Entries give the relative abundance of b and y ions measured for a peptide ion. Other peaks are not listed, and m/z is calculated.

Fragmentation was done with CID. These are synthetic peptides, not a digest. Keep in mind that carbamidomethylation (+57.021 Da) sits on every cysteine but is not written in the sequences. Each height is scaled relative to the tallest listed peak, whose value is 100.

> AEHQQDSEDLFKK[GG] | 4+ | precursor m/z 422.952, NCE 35
201.087 2 (b2)
261.156 2 (y1)
297.635 3 (b5(2+))
325.205 3 (y4(2+))
338.146 3 (b3)
355.149 7 (b6(2+))
365.849 2 (y8(3+))
382.719 1 (y5(2+))
389.251 3 (y2)
398.665 3 (b7(2+))
408.535 100 (y9(3+))
447.240 2 (y6(2+))
451.221 1 (y10(3+))
463.186 1 (b8(2+))
466.204 2 (b4)
490.756 7 (y7(2+))
496.907 5 (y11(3+))
520.699 14 (b9(2+))
536.319 5 (y3)
539.922 2 (y12(3+))
548.269 5 (y8(2+))
577.241 2 (b10(2+))
594.263 2 (b5)
649.403 1 (y4)
709.290 1 (b6)
764.430 2 (y5)

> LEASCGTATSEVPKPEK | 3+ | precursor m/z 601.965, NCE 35
243.134 10 (b2)
314.171 2 (b3)
373.208 3 (y3)
501.303 1 (y4)
543.295 2 (y10(2+))
593.819 2 (y11(2+))
622.330 7 (y12(2+))
702.345 10 (y13(2+))
745.861 18 (y14(2+))
781.380 100 (y15(2+))
845.901 9 (y16(2+))

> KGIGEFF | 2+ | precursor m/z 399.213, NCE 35
166.086 49 (y1)
299.208 8 (b3)
313.155 35 (y2)
356.229 2 (b4)
485.272 38 (b5)
499.219 5 (y4)
612.303 1 (y5)
632.340 100 (b6)

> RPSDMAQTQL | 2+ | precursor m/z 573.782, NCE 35
254.161 15 (b2)
260.160 7 (y2)
329.652 1 (b6(2+))
341.193 3 (b3)
361.208 11 (y3)
393.682 4 (b7(2+))
444.206 18 (b8(2+))
456.220 4 (b4)
489.267 10 (y4)
508.235 100 (b9(2+))
560.304 5 (y5)
587.261 5 (b5)
658.298 16 (b6)
786.356 36 (b7)
887.404 12 (b8)
1015.463 5 (b9)

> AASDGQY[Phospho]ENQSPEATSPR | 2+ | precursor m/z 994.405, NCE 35
359.204 15 (y3)
460.251 11 (y4)
530.221 3 (b6)
531.289 18 (y5)
660.331 4 (y6)
757.384 100 (y7)
773.250 7 (b7)
793.828 2 (y13(2+))
822.339 21 (y14(2+))
844.416 72 (y8)
879.852 7 (y15(2+))
902.293 10 (b8)
923.368 19 (y16(2+))
958.887 2 (y17(2+))
972.474 13 (y9)
1016.336 5 (b9)
1086.517 24 (y10)
1144.394 31 (b10)
1215.560 21 (y11)
1231.426 32 (b11)
1457.522 10 (b13)
1458.590 16 (y12)
1528.559 6 (b14)
1629.606 10 (b15)
1643.670 2 (y14)
1716.638 4 (b16)

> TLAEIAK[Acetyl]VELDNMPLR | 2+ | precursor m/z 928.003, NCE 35
385.256 75 (y3)
415.219 4 (b4)
499.282 1 (b9(2+))
516.296 31 (y4)
528.303 5 (b5)
555.824 1 (b10(2+))
599.340 6 (b6)
613.337 2 (b11(2+))
630.339 30 (y5)
664.356 1 (y11(2+))
720.898 2 (y12(2+))
745.366 59 (y6)
769.445 21 (b7)
784.405 3 (b14(2+))
785.419 3 (y13(2+))
820.937 3 (y14(2+))
840.948 6 (b15(2+))
858.450 35 (y7)
868.514 45 (b8)
877.479 3 (y15(2+))
987.493 76 (y8)
997.556 28 (b9)
1086.561 48 (y9)
1110.641 33 (b10)
1225.667 19 (b11)
1256.667 28 (y10)
1327.704 25 (y11)
1339.710 25 (b12)
1440.788 7 (y12)
1470.751 100 (b13)
1569.830 1 (y13)
1680.888 6 (b15)

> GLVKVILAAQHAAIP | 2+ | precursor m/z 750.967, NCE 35
601.374 4 (b12(2+))
610.429 1 (b6)
636.893 22 (b13(2+))
693.435 100 (b14(2+))
707.383 2 (y7)
723.513 2 (b7)
794.550 1 (b8)
865.587 1 (b9)
1272.779 3 (b13)

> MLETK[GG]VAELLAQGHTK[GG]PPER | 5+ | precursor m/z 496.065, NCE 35
175.119 2 (y1)
201.111 5 (y3(2+))
245.132 10 (b2)
247.473 1 (y5(3+))
249.637 8 (y4(2+))
326.842 2 (y7(3+))
359.184 6 (b5(2+))
370.706 1 (y5(2+))
374.174 7 (b3)
388.535 6 (y9(3+))
401.214 7 (y3)
408.718 11 (b6(2+))
412.214 23 (y10(3+))
421.230 4 (y6(2+))
444.236 19 (b7(2+))
449.909 25 (y11(3+))
475.222 12 (b4)
487.604 22 (y12(3+))
489.759 5 (y7(2+))
508.758 8 (b8(2+))
518.270 32 (y8(2+))
530.618 15 (y13(3+))
545.956 2 (b14(3+))
554.297 97 (y14(3+))
565.300 26 (b9(2+))
579.638 5 (b15(3+))
582.299 23 (y9(2+))
587.320 56 (y15(3+))
617.818 100 (y10(2+))
621.842 15 (b10(2+))
657.360 6 (b11(2+))
660.351 5 (b16(3+))
668.032 3 (y16(3+))
674.360 16 (y11(2+))
692.702 2 (b17(3+))
701.715 3 (y17(3+))
717.360 5 (b5)
721.390 1 (b12(2+))
725.053 3 (b18(3+))
730.902 14 (y12(2+))
740.405 2 (y5)
744.729 1 (y18(3+))
749.900 1 (b13(2+))
795.423 2 (y13(2+))
816.428 4 (b6)
830.942 1 (y14(2+))
887.466 2 (b7)
1016.508 1 (b8)

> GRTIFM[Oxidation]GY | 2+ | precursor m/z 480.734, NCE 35
182.081 21 (y1)
214.130 4 (b2)
239.103 59 (y2)
288.169 1 (b5(2+))
315.178 2 (b3)
361.686 9 (b6(2+))
386.138 36 (y3)
390.197 15 (b7(2+))
428.262 53 (b4)
452.223 6 (y7(2+))
533.206 26 (y4)
575.330 40 (b5)
646.291 1 (y5)
722.365 100 (b6)
747.338 7 (y6)
779.387 35 (b7)